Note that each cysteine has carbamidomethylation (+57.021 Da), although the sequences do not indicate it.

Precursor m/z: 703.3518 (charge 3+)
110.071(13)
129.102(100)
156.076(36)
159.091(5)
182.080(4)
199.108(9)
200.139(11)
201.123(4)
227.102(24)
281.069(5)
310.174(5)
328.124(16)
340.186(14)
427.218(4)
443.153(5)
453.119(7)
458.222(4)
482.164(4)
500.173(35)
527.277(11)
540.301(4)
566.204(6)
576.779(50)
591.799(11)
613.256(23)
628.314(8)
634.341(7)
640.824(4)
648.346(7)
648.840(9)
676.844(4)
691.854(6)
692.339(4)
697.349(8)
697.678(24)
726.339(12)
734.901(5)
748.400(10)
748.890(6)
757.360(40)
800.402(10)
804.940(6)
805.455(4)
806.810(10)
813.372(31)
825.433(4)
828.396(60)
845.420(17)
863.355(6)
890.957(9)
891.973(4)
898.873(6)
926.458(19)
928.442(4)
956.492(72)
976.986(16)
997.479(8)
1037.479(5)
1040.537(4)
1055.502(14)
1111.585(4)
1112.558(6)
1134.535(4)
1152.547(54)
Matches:
* WRDVAEAKPELSLLGDGDH (confident)
Formula: C92H142N26O31
Monoisotopic mass: 2107.0334 Da
Error: +0.1 ppm
Bonds covered: 13 of 18
Source protein: Isoamyl acetate-hydrolyzing esterase 1 homolog (IAH1, Q2TAA2)
Residues: 230-248
Stretches of unproven order: W1-A5, G17-D18
Matched peaks: 110.071: imm H | 156.076: y1 | 159.091: imm W | 199.108: int PE-CO | 200.139: int AK | 201.123: int LS | 227.102: int PE | 328.124: y3 | 340.186: int PEL | 427.218: int PELS | 443.153: y4 | 482.164: y5-H2O | 500.173: y5 | 527.277: b9++ | 540.301: int PELSL | 576.779: y11++ | 591.799: b10++ | 613.256: y6 | 628.314: b5 | 640.824: y12++ | 648.346: b11++ | 691.854: b12++ | 697.349: precursor-H2O+++ | 697.678: precursor-NH3+++ | 726.339: y7 | 748.400: b13++ | 757.360: b6 | 800.402: a7 | 804.940: b14++ | 813.372: y8 | 828.396: b7 | 890.957: b16++ | 926.458: y9 | 956.492: b8 | 976.986: b18++ | 1037.479: y10-H2O | 1055.502: y10 | 1134.535: y11-H2O | 1152.547: y11

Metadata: organism=Homo sapiens. How were the ions fragmented? By HCD.